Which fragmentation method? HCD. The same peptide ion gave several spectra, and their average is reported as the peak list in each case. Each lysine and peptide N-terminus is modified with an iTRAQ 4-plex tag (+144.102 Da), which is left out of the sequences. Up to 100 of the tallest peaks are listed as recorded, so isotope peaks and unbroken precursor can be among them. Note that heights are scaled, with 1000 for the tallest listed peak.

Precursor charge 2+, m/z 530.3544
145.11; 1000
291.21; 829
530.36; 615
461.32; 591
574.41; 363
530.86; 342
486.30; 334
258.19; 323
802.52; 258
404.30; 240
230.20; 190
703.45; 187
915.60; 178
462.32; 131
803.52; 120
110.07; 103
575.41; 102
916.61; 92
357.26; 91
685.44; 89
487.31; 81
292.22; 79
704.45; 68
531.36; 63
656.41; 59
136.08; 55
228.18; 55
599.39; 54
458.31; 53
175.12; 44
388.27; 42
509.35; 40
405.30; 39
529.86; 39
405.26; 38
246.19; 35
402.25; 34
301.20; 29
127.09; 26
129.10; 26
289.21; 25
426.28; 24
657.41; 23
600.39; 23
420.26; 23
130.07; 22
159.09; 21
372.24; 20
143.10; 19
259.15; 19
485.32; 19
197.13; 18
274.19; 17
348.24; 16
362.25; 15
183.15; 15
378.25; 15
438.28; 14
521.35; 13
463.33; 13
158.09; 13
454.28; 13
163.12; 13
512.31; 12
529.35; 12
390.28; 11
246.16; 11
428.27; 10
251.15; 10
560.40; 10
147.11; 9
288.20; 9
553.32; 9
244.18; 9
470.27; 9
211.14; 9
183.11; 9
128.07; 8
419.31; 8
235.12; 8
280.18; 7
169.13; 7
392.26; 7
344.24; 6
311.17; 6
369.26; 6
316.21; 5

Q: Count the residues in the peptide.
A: Number of residues: 7.

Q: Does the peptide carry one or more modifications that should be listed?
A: Nope.

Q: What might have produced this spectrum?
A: IVEIGLK
Conf.: confident, 99%
Could also be: none

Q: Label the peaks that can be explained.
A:
y1 291.21
y2 404.30
y3 461.32
y4 574.41
y5 703.45
y6 802.52
b1 258.19
b2 357.26
b3 486.30
b4 599.39
b5 656.41
y1-NH3 274.19
y5-H2O 685.44
a1 230.20
a3 458.31
p-H2O++ 521.35
p++ 530.36
cleaved tag 145.11
y1 isotope 292.22
y2 isotope 405.30
y3 isotope 462.32
y3 2nd isotope 463.33
b3 isotope 487.31
p++ isotope 530.86
p++ 2nd isotope 531.36
y4 isotope 575.41
b4 isotope 600.39
b5 isotope 657.41
y5 isotope 704.45
y6 isotope 803.52

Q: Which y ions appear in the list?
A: y1, y2, y3, y4, y5 and y6.

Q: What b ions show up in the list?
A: b1, b2, b3, b4 and b5.